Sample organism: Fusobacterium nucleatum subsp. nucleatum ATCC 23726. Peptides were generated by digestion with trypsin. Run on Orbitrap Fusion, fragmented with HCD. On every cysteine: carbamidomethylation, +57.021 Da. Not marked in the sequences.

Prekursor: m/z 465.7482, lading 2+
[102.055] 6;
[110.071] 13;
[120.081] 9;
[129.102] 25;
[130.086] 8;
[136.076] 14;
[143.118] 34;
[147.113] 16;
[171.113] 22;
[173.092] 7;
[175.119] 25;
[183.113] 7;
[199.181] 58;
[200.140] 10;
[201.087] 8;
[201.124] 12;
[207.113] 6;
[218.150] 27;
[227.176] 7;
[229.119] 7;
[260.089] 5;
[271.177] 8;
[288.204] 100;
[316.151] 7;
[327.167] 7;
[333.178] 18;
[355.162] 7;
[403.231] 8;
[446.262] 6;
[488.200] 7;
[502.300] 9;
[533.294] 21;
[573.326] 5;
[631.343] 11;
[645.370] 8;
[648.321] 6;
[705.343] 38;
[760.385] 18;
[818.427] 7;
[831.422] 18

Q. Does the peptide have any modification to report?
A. No reportable modification.

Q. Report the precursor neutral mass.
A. Multiplying (m/z − 1.00728) by 2 gives a neutral mass of 929.482 Da.

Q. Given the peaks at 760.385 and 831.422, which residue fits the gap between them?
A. Peak-to-peak difference 71.037; matches alanine (A), residue mass 71.037.

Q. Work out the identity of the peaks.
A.
  175.119 y1 +R
  288.204 y2 +I
  403.231 y3 +D
  502.300 y4 +V
  631.343 y5 +E
  760.385 y6 +E
  831.422 y7 +A
  171.113 b2 +VA
  271.177 y2-NH3
  143.118 a2
  102.055 Imm-E

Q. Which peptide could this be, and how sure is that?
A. VAEEVDIR
Estimated probability: 99%

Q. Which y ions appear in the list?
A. y1, y2, y3, y4, y5, y6 and y7.